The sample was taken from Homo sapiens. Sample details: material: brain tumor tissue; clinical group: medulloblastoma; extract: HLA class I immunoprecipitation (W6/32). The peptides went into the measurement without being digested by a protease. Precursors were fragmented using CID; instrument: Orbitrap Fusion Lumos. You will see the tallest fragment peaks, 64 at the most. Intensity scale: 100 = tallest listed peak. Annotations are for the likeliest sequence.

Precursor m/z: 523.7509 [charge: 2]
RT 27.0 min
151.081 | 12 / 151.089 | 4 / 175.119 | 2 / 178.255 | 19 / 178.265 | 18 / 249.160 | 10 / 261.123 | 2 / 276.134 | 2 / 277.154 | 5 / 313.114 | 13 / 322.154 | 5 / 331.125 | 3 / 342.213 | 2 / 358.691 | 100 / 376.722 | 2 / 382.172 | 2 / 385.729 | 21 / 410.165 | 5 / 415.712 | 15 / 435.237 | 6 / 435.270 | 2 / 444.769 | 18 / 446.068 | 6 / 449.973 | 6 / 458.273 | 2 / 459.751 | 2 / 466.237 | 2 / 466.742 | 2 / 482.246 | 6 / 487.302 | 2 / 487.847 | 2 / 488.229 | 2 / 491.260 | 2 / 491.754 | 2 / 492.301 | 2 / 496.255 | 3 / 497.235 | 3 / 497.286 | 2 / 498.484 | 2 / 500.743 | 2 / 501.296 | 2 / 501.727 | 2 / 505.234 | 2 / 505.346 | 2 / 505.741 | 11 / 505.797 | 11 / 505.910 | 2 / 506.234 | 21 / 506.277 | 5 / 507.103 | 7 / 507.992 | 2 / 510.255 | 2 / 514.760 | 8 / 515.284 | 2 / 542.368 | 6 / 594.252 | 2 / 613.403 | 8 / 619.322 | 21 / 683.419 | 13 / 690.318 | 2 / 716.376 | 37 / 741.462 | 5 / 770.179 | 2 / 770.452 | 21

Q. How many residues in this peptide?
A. A total of 9 residues.

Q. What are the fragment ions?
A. [(358.69, "y6++"), (716.38, "y6"), (619.32, "y5"), (415.71, "y7++"), (313.11, "b3-H2O"), (435.24, "y3"), (322.15, "y2"), (410.17, "b4-H2O"), (331.13, "b3"), (175.12, "y1"), (458.27, "y4-CH4SO"), (594.25, "b6-H2O"), (491.75, "precursor-CH4SO++")]

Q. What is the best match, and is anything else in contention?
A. ESNPPSLM[Oxidation]R
P(correct): 0.99
Could also be: -

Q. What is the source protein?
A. Tetratricopeptide repeat protein 14 (TTC14, Q96N46), residues 274 to 282.